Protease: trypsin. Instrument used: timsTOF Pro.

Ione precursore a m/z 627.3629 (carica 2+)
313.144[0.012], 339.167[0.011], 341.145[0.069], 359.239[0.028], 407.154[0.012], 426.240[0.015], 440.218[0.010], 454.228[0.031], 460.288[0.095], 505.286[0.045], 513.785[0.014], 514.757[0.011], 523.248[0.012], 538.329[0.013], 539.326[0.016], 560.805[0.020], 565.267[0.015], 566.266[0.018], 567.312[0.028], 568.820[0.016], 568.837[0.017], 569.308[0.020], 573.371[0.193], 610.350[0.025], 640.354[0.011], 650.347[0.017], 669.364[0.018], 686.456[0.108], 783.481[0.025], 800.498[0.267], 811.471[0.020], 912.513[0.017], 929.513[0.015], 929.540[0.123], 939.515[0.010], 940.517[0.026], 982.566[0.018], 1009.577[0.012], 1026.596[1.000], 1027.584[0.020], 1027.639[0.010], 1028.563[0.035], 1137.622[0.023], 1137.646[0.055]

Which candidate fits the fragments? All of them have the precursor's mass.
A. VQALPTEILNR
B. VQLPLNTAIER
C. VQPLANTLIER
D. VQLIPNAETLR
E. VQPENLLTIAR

E, peptide VQPENLLTIAR. Matched fragment ions of the b and y series: 2 for A, 1 for B, 2 for C, 1 for D and 8 for E.

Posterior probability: 99%
Assignments: y9 = 1026.596, y7 = 800.498, y5 = 573.371, y8 = 929.540, y6 = 686.456, y4 = 460.288, int PEN = 341.145, y9-NH3++ = 505.286, b4 = 454.228, int PENLL = 567.312, y3 = 359.239, y10-NH3 = 1137.622, y8-NH3 = 912.513, y10-H2O++ = 568.820